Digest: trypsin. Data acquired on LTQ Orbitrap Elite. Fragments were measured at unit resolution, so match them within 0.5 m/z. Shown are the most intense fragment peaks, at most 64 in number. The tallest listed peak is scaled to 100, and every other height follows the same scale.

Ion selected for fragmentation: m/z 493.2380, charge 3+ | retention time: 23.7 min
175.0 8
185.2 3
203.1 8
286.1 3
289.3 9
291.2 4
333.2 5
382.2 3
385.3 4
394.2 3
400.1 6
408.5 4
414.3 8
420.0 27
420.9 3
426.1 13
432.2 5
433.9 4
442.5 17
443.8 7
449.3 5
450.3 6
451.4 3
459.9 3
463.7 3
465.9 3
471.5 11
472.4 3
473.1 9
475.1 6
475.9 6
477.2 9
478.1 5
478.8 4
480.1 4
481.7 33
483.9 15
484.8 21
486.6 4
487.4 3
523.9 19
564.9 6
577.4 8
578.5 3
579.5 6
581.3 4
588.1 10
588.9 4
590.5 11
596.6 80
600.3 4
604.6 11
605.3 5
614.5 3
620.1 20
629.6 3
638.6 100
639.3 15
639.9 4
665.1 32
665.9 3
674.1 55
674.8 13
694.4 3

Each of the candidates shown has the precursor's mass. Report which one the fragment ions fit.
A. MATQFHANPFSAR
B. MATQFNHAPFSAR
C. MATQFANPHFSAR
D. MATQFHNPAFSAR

MATQFHANPFSAR (A). b and y ions that find a matching peak: 16 for A, 14 for B, 12 for C and 12 for D.

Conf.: 99%
Labelled peaks:
- y11++, 638.6
- y12++, 674.1
- y9++, 523.9
- b8-H2O++, 442.5
- y11+++, 426.1
- y10++, 588.1
- y5++, 289.3
- b2, 203.1
- y5, 577.4
- b4, 432.2
- y3, 333.2
- y5 M+1, 578.5